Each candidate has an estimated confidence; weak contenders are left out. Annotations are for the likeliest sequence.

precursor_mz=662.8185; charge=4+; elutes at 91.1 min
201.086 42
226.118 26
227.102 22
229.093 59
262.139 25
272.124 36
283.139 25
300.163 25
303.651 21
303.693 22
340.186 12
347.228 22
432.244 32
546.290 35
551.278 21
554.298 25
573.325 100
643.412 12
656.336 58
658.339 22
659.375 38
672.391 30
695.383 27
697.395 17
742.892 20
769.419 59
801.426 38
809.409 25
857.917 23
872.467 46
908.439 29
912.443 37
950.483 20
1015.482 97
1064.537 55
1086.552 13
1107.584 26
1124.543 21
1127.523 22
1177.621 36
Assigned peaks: 229.093 = b3 | 262.139 = y2 | 272.124 = int(AEA) | 432.244 = y4 | 546.290 = y5 | 659.375 = y6 | 742.892 = y14++ | 857.917 = y16++ | 908.439 = y17++ | 950.483 = y9 | 1064.537 = y10 | 1177.621 = y11
Call: GGNVAEAAYTDDGLHINSGFLNGLDK [good]
Calculated mass: 2647.2514 Da | Share of listed intensity explained: 31% | Bond coverage: 11 of 25 | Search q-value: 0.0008 | Source protein: Leucine--tRNA ligase (leuS, Q8DS85) | Observed mass: 2647.245 Da | Specificity: one end was not made by the enzyme | Order not fixed by the main ion series: G1-N3, V4-Y9, G13-H15, S18-F20, G23-L24, D25-K26

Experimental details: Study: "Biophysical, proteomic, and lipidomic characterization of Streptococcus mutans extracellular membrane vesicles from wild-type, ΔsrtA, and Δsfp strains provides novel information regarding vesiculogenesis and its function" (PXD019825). The sample comes from Streptococcus mutans serotype C. Sample conditions: material: cytoplasmic membrane; medium: Terleckyj defined medium; genotype: wild type. Enzymatic digestion was performed using trypsin. Analysis was carried out on Q Exactive HF.